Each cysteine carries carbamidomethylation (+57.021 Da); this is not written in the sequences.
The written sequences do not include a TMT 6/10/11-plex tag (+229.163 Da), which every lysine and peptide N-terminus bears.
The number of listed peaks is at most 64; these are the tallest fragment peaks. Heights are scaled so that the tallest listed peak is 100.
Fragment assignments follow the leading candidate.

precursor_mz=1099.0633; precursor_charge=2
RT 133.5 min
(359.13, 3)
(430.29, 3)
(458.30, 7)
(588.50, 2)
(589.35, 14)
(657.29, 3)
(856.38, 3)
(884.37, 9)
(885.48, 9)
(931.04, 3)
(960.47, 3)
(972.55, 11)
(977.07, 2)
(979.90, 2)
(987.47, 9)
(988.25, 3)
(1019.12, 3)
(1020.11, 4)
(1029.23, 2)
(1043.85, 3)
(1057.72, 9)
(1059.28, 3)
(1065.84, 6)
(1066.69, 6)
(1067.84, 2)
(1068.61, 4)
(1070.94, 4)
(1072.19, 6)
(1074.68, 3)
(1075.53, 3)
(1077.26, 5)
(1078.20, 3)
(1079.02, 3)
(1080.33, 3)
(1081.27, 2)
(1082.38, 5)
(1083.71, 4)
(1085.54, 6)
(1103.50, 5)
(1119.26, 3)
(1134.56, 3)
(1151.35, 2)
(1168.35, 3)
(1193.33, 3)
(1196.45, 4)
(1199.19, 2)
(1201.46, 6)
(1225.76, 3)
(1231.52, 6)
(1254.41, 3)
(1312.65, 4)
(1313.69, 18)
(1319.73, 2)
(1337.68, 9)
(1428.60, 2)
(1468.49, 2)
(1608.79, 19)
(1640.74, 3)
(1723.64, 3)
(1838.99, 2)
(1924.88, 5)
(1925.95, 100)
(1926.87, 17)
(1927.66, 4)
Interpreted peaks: 884.37 = y8; 1225.76 = y11 +MPL; 1312.65 = y12 +S; 1608.79 = y15 +PAQ; 1838.99 = y17 +VM; 359.13 = b1 +E; 458.30 = b2 +V; 589.35 = b3 +M; 885.48 = b6 +PAQ; 972.55 = b7 +S; 1103.50 = b8 +M; 1313.69 = b10 +PL; 1640.74 = b13 +PTE; 1925.95 = b16 +LGD; 1085.54 = b8-H2O; 430.29 = a2; 1075.53 = a8; 1926.87 = b16 isotope
Assignment: EVMPAQSMPLPTELGDPR (very strong)
Modified residues: only the fixed ones | Theoretical neutral mass: 2196.1122 Da | Backbone bonds with an ion: 9 of 17 | Organism: Homo sapiens | Order not shown by the fragments: P4-Q6, P9-L10, P11-E13, L14-D16, P17-R18

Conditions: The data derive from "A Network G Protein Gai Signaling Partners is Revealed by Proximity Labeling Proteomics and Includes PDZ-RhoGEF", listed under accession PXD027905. The sample was sourced from Homo sapiens. The enzyme used for digestion was trypsin. Acquisition details: instrument Orbitrap Fusion, fragmentation CID. Fragment tolerance: 0.5 m/z.